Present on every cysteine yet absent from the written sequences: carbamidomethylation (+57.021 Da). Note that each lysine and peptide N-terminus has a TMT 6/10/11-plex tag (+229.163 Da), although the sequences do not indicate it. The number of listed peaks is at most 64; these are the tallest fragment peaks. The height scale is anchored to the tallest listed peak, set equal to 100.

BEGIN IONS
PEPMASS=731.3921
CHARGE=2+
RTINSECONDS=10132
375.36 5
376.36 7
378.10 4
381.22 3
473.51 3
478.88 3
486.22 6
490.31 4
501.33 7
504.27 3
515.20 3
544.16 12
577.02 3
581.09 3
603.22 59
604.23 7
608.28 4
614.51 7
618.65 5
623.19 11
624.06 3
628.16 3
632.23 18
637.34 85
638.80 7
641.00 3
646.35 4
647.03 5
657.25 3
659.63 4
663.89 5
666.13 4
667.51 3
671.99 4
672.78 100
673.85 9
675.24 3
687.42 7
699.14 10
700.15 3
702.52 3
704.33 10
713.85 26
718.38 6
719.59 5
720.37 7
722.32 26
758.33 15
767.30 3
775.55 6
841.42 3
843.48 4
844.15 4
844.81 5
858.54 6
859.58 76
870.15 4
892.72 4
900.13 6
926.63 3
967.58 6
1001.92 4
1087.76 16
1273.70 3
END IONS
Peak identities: 375.36 (y3+ +WAV) | 603.22 (y5+ +PM) | 704.33 (y6+ +T) | 501.33 (b3+ +TGI) | 687.42 (b4+ +W) | 758.33 (b5+ +A) | 859.58 (b6+ +T) | 1087.76 (b8+ +PM) | 1273.70 (b9+ +W) | 841.42 (b6-H2O+) | 722.32 (parent-H2O++) | 604.23 (y5+ isotope)
Candidates:
  TGIWATPMWAV 99%
Mods: only the fixed ones
Species: Paratrimastix pyriformis
Measured neutral mass: 1460.770 Da
Peptide ends: one end was not made by the enzyme

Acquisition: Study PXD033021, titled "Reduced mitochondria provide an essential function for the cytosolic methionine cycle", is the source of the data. Species: Paratrimastix pyriformis. Recorded for this sample: material: cells; tmt channels: differential centrifugation subcellular fractions (LOPIT). The protease here was trypsin. Acquisition details: instrument Orbitrap Fusion, fragmentation CID. Expect fragment mass errors of up to 0.5 m/z.